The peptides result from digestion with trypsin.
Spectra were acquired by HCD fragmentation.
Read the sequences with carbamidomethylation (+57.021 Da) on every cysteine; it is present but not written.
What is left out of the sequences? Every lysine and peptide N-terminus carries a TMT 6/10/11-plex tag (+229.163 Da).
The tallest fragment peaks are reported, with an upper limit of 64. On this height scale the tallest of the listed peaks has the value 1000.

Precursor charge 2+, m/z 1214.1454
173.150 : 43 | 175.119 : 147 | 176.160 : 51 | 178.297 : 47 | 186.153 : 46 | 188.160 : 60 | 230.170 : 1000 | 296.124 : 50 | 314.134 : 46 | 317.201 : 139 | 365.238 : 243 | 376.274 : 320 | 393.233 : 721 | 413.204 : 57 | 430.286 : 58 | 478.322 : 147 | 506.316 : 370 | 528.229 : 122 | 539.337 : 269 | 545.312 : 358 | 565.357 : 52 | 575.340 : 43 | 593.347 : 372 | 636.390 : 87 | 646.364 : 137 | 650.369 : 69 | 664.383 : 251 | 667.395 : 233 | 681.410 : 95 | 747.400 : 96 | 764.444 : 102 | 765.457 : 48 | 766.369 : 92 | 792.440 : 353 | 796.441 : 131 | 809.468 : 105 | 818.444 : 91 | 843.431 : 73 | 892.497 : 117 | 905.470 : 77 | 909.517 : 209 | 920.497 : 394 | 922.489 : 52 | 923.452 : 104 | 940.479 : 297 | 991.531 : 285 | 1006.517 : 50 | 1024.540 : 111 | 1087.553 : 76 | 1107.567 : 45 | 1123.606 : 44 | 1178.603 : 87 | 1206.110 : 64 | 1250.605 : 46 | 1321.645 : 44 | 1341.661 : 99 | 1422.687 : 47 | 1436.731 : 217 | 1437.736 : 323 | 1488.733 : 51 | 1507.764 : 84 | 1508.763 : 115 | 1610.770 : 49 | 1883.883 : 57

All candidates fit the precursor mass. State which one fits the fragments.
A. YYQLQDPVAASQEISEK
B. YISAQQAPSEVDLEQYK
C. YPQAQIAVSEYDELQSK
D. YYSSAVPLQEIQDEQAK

Option B: YISAQQAPSEVDLEQYK.

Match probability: 99%
Annotated peaks: 376.274 -> y1+ | 539.337 -> y2+ | 667.395 -> y3+ | 796.441 -> y4+ | 909.517 -> y5+ | 1024.540 -> y6+ | 1123.606 -> y7+ | 1436.731 -> y10+ | 1507.764 -> y11+ | 393.233 -> b1+ | 506.316 -> b2+ | 593.347 -> b3+ | 664.383 -> b4+ | 792.440 -> b5+ | 920.497 -> b6+ | 991.531 -> b7+ | 650.369 -> y3-NH3+ | 892.497 -> y5-NH3+ | 1006.517 -> y6-H2O+ | 575.340 -> b3-H2O+ | 646.364 -> b4-H2O+ | 365.238 -> a1+ | 478.322 -> a2+ | 565.357 -> a3+ | 636.390 -> a4+ | 764.444 -> a5+ | 296.124 -> int PSE-H2O | 314.134 -> int PSE | 413.204 -> int PSEV | 528.229 -> int PSEVD | 230.170 -> tag ion | 1437.736 -> y10+ isotope | 1508.763 -> y11+ isotope